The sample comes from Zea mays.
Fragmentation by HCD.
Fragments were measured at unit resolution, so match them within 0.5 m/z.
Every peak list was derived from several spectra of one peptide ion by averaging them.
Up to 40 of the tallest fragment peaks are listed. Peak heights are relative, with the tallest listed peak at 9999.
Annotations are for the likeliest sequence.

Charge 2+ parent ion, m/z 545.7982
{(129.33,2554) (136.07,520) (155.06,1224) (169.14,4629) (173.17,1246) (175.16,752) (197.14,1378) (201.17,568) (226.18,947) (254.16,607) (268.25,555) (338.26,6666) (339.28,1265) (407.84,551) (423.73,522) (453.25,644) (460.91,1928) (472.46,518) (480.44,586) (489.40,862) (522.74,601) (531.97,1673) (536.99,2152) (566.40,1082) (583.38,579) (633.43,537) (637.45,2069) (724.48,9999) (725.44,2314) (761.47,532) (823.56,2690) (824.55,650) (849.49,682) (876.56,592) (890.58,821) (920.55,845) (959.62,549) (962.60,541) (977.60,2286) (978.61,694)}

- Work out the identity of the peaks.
  - immonium Y, 136.07
- y1, 175.16
- b3, 268.25
- y2, 338.26
- y3, 453.25
- y8++, 460.91
- y9-H2O++, 480.44
- y9++, 489.40
- prec-H2O++, 536.99
- y4, 566.40
- y5, 637.45
- y6, 724.48
- y6 M+1, 725.44
- y7, 823.56
- y7 M+1, 824.55
- y8, 920.55
- y9-H2O, 959.62
- y9, 977.60
- y9 M+1, 978.61

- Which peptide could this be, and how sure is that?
  LGPVSALDYR, 99%